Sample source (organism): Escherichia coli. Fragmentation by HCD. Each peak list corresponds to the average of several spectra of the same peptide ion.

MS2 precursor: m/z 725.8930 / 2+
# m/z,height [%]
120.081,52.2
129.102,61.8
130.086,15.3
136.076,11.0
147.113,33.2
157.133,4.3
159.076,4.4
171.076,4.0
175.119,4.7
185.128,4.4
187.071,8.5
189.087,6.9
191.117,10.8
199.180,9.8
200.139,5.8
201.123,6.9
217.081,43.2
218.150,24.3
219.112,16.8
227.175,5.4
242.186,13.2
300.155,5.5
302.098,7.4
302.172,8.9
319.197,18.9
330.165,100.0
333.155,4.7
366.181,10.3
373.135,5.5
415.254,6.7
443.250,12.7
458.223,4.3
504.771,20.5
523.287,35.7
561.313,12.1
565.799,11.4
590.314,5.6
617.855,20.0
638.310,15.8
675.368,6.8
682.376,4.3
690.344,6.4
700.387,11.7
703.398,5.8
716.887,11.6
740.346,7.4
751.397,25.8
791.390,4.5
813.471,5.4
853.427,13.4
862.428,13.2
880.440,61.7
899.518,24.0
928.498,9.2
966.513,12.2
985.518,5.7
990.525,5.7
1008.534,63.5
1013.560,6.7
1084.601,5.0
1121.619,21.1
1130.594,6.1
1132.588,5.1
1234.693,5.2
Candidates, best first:
* TDLLKELDGFTAK (99%)
PTMs: none | Explained intensity: 78% | Bonds covered: 12 of 12 | Source protein: Glutamate synthase [NADPH] large chain (gltB, P09831) | Species: Escherichia coli | Residues the ladder does not order: none
Interpreted peaks:
b3: 330.165
y9: 1008.534
y1-H2O: 129.102
y8: 880.440
Imm-F: 120.081
b2: 217.081
y5: 523.287
y1: 147.113
y7: 751.397
y2: 218.150
y10: 1121.619
y9 2+: 504.771
y11 2+: 617.855
y3: 319.197
y6: 638.310
y1-NH3: 130.086
int(LK): 242.186
y8-H2O: 862.428
b4: 443.250
y10 2+: 561.313
b6: 700.387
p-H2O 2+: 716.887
int(LL-CO): 199.180
b8: 928.498
a3: 302.172
y2-NH3: 201.123
a2: 189.087
y12 2+: 675.368
a4: 415.254
y2-H2O: 200.139
b9: 985.518
y9-H2O: 990.525
int(LL): 227.175
b7: 813.471
y11: 1234.693
b10: 1132.588
b6-H2O: 682.376